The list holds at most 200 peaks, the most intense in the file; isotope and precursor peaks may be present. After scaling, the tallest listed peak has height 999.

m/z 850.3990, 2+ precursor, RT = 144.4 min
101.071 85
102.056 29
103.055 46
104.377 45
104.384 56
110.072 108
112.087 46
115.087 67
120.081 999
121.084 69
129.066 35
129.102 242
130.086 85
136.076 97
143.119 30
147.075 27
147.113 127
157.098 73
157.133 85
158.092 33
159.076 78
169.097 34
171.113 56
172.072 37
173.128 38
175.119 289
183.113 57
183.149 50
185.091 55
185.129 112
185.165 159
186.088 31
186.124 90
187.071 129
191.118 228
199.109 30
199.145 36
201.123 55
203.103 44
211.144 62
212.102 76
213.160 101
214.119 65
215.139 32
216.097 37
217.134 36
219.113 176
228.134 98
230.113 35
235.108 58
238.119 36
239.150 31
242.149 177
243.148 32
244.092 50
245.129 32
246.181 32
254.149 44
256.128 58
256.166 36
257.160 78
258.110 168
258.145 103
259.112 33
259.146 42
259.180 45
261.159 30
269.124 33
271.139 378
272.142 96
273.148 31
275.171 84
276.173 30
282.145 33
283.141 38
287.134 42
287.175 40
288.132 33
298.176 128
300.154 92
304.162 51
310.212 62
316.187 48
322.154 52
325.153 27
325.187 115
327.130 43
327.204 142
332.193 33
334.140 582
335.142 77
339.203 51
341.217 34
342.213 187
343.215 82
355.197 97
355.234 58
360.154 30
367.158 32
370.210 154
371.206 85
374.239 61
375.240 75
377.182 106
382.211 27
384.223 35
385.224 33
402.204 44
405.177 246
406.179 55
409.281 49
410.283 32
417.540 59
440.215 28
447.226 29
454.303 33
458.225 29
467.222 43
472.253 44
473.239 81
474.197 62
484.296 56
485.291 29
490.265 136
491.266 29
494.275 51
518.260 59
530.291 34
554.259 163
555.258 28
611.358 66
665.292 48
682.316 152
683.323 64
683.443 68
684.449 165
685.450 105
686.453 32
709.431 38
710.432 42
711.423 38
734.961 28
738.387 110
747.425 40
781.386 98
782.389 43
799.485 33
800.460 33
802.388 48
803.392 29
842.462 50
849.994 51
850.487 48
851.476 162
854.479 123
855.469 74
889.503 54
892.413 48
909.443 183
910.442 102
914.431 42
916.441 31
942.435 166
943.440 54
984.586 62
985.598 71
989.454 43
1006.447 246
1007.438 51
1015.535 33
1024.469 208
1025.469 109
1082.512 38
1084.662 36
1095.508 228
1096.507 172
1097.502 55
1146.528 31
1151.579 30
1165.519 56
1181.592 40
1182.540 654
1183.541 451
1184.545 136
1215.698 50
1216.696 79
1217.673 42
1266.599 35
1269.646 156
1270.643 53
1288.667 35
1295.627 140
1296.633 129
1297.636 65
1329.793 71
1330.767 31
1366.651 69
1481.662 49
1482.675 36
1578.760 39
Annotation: 175.119 y1 +R | 304.162 y2 +E | 467.222 y3 +Y | 554.259 y4 +S | 682.316 y5 +Q | 781.386 y6 +V | 909.443 y7 +Q | 1024.469 y8 +D | 1095.508 y9 +A | 1182.540 y10 +S | 1295.627 y11 +L | 1366.651 y12 +A | 219.113 b2 +FA | 334.140 b3 +D | 405.177 b4 +A | 518.260 b5 +L | 158.092 y1-NH3 | 287.134 y2-NH3 | 665.292 y5-NH3 | 892.413 y7-NH3 | 1007.438 y8-NH3 | 1165.519 y10-NH3 | 191.118 a2 | 377.182 a4 | 490.265 a5 | 157.133 int. AL-CO | 159.076 int. SA | 173.128 int. LS-CO | 183.113 int. LS-H2O | 185.129 int. AL | 187.071 int. AD | 201.123 int. LS | 216.097 int. QS | 228.134 int. QV | 244.092 int. DQ | 258.110 int. ADA | 300.154 int. DAL | 101.071 Imm-Q | 102.056 Imm-E | 112.087 Imm-R-NH3 | 120.081 Imm-F | 136.076 Imm-Y | 121.084 Imm-F iso1 | 259.112 int. ADA iso1 | 335.142 b3 iso1 | 406.179 b4 iso1 | 491.266 a5 iso1 | 555.258 y4 iso1 | 683.323 y5 iso1 | 782.389 y6 iso1 | 910.442 y7 iso1 | 1025.469 y8 iso1 | 1096.507 y9 iso1 | 1097.502 y9 iso2 | 1183.541 y10 iso1 | 1184.545 y10 iso2 | 1296.633 y11 iso1 | 1297.636 y11 iso2
Ranking: {"FADALSADQVQSYER": "near certain"}
Precursor error: -0.9 ppm
Explained intensity: 47%
Source protein: Ectoine dioxygenase (ectD, Q7WHJ0)
Residues: 33-47
Species: Bordetella bronchiseptica

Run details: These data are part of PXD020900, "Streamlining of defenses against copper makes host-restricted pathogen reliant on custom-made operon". The sample was prepared from Bordetella bronchiseptica. Conditions of this sample: material: cells; medium: Stainer-Scholte medium. The protease used was trypsin. Instrument of acquisition: Q Exactive.